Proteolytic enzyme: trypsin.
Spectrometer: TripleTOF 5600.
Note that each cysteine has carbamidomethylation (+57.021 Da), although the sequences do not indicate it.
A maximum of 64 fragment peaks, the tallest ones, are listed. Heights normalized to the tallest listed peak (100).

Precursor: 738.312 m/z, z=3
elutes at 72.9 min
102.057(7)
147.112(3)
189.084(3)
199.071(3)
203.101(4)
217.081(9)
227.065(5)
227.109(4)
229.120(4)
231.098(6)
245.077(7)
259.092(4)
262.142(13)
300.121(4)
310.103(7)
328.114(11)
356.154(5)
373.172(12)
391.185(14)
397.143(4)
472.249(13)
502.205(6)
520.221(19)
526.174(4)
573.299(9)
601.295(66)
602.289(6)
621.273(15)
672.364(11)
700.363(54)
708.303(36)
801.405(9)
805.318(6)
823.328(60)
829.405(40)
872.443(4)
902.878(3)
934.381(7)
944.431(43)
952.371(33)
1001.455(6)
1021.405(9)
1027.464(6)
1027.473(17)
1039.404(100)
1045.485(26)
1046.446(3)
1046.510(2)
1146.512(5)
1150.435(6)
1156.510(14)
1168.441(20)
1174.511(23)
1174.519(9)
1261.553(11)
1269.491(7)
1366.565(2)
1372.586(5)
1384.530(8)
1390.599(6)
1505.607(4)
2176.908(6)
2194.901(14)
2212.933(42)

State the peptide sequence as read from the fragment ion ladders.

Since the precursor at m/z 738.312 has charge 3+, its neutral mass is 2211.914 Da.

Start at 19.018 (water plus a proton) and follow the y series from the C-terminus:
y1 147.112: +128.094 = K
y2 262.142: +115.030 = D
y3 391.185: +129.043 = E
y4 520.221: +129.036 = E
y5 621.273: +101.052 = T
y6 708.303: +87.030 = S
y7 823.328: +115.025 = D
y8 952.371: +129.043 = E
y9 1039.404: +87.033 = S
y10 1168.441: +129.037 = E
y11 1269.491: +101.050 = T
y12 1384.530: +115.039 = D
Gap between the last y ion and the whole peptide (MH+): 828.39 = unidentified residues

We read the b series from the N-terminus, starting from a proton (1.007):
b(n) 472.249: +471.242 = unidentified residues
b(n) 601.295: +129.046 = E
b(n) 700.363: +99.068 = V
b(n) 829.405: +129.042 = E
b(n) 944.431: +115.026 = D
b(n) 1045.485: +101.054 = T
b(n) 1174.519: +129.034 = E
b(n) 1261.553: +87.034 = S
b(n) 1390.599: +129.046 = E
b(n) 1505.607: +115.008 = D

Together the steps give {471.242}EVEDTESEDSTEEDK, with each open stretch written as its mass.

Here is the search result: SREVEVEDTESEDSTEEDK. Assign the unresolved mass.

471.242 = SREV (calculated 471.244)
Total: 2211.914 Da calculated, 2211.914 Da from the precursor.

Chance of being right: 0.99
Annotation: [(147.112, "y1"), (199.071, "int. DT-18"), (203.101, "int. TE-28"), (217.081, "int. DT"), (227.065, "int. ED-18"), (229.120, "int. EV"), (231.098, "int. TE"), (245.077, "int. ED"), (259.092, "int. EE"), (262.142, "y2"), (356.154, "b3-17"), (373.172, "y3-18"), (391.185, "y3"), (472.249, "b4"), (502.205, "y4-18"), (520.221, "y4"), (573.299, "a5"), (601.295, "b5"), (621.273, "y5"), (672.364, "a6"), (700.363, "b6"), (708.303, "y6"), (801.405, "a7"), (805.318, "y7-18"), (823.328, "y7"), (829.405, "b7"), (902.878, "b16-18^2"), (934.381, "y8-18"), (944.431, "b8"), (952.371, "y8"), (1021.405, "y9-18"), (1027.473, "b9-18"), (1039.404, "y9"), (1045.485, "b9"), (1150.435, "y10-18"), (1156.510, "b10-18"), (1168.441, "y10"), (1174.519, "b10"), (1261.553, "b11"), (1269.491, "y11"), (1372.586, "b12-18"), (1384.530, "y12"), (1390.599, "b12"), (1505.607, "b13")]